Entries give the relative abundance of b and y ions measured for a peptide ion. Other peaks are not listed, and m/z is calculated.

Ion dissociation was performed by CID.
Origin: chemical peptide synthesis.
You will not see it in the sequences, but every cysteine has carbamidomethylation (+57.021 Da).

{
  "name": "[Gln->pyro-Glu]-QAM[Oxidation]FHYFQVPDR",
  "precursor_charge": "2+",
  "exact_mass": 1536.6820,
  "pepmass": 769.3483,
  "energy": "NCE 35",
  "moz": [290.146, 330.112, 387.199, 477.180, 486.267, 531.262, 604.796, 614.326, 678.314, 713.832, 761.394, 777.302, 924.457, 1052.429, 1061.516, 1151.498, 1208.585, 1363.578],
  "relInt": [10, 130, 599, 10, 240, 200, 80, 619, 60, 120, 549, 120, 999, 260, 220, 589, 30, 110],
  "ion": ["y2", "b3", "y3", "b4", "y4", "y8++", "y9++", "y5", "y10++", "y11++", "y6", "b6", "y7", "b8", "y8", "b9", "y9", "b11"]
}

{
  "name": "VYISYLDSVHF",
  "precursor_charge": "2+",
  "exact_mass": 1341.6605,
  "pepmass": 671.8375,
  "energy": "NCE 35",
  "moz": [263.139, 303.145, 376.223, 402.214, 440.714, 463.255, 489.246, 540.772, 589.298, 604.273, 622.303, 626.318, 717.357, 739.403, 854.429, 880.420, 941.461, 967.452, 1040.530, 1080.536, 1177.589, 1243.599],
  "relInt": [529, 160, 200, 40, 10, 130, 270, 280, 240, 549, 70, 210, 629, 170, 160, 410, 20, 999, 50, 769, 40, 30],
  "ion": ["b2", "y2", "b3", "y3", "y7++", "b4", "y4", "y9++", "b10++", "y5", "y10++", "b5", "y6", "b6", "b7", "y7", "b8", "y8", "b9", "y9", "b10", "y10"]
}

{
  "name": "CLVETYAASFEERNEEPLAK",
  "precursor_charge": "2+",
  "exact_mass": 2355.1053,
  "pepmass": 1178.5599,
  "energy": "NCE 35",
  "moz": [373.190, 428.287, 557.329, 603.281, 607.804, 686.372, 760.373, 766.344, 778.856, 800.415, 837.381, 877.423, 900.399, 908.418, 927.947, 956.516, 964.920, 992.468, 995.450, 1013.447, 1042.003, 1069.989, 1085.559, 1098.545, 1105.507, 1142.519, 1214.601, 1271.561, 1361.670, 1400.604, 1448.702, 1519.739, 1556.705, 1590.776, 1670.748, 1753.839, 1799.791, 1854.887, 1928.833, 1983.929],
  "relInt": [49, 585, 97, 49, 24, 24, 49, 49, 24, 49, 73, 195, 73, 73, 317, 414, 73, 171, 414, 49, 244, 49, 292, 24, 146, 73, 195, 49, 171, 24, 487, 463, 97, 512, 73, 146, 292, 244, 999, 73],
  "ion": ["b3", "y4", "y5", "b5", "y10++", "y6", "y13++", "b6", "b13++", "y7", "b7", "y15++", "b15++", "b8", "y16++", "y8", "b16++", "y17++", "b9", "b17++", "y18++", "b18++", "y9", "y19++", "b19++", "b10", "y10", "b11", "y11", "b12", "y12", "y13", "b13", "y14", "b14", "y15", "b15", "y16", "b16", "y17"]
}

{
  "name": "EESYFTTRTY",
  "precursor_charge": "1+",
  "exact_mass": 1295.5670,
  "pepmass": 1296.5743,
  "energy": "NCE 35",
  "moz": [439.230, 540.278, 641.325, 788.394, 951.457, 1014.453, 1038.489, 1115.500, 1167.532],
  "relInt": [10, 40, 20, 50, 70, 230, 999, 170, 450],
  "ion": ["y3", "y4", "y5", "y6", "y7", "b8", "y8", "b9", "y9"]
}

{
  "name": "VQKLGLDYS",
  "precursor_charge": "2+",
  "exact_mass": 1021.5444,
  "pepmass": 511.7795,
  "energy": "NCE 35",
  "moz": [228.134, 269.113, 356.229, 377.727, 384.140, 459.258, 462.245, 469.313, 497.224, 526.335, 554.246, 639.419, 667.330, 754.446, 795.425, 917.509, 923.483],
  "relInt": [320, 150, 60, 30, 40, 470, 160, 110, 40, 30, 50, 180, 200, 240, 999, 40, 90],
  "ion": ["b2", "y2", "b3", "b7++", "y3", "b8++", "y8++", "b4", "y4", "b5", "y5", "b6", "y6", "b7", "y7", "b8", "y8"]
}

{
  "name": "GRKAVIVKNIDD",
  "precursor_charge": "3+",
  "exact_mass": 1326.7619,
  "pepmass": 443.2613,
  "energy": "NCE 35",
  "moz": [134.045, 214.130, 249.072, 256.669, 313.211, 342.225, 352.185, 362.156, 362.745, 408.727, 413.262, 426.793, 476.199, 483.814, 512.330, 540.356, 557.827, 597.870, 604.294, 625.414, 703.362, 724.483, 816.446],
  "relInt": [100, 33, 133, 83, 366, 117, 83, 33, 250, 200, 133, 117, 33, 100, 266, 549, 33, 999, 266, 117, 433, 50, 100],
  "ion": ["y1", "b2", "y2", "b5++", "b6++", "b3", "y6++", "y3", "b7++", "y7++", "b4", "b8++", "y4", "b9++", "b5", "b10++", "y10++", "b11++", "y5", "b6", "y6", "b7", "y7"]
}